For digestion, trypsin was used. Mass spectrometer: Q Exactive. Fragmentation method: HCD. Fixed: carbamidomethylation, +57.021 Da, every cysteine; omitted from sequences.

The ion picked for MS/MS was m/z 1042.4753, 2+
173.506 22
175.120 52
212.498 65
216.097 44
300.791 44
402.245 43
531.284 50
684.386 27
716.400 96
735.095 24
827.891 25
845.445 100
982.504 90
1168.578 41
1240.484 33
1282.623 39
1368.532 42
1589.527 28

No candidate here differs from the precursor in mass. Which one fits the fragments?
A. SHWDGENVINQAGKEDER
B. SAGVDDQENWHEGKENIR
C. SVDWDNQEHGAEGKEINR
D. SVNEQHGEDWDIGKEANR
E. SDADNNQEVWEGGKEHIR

Answer: B
Compare the matched b and y ions: 1 for A, 11 for B, 6 for C, 2 for D and 1 for E.

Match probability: 99%
Identified fragments:
175.120	y1
216.097	b3
402.245	y3
531.284	y4
716.400	y6
827.891	y13^2+
845.445	y7
982.504	y8
1168.578	y9
1282.623	y10
1368.532	b12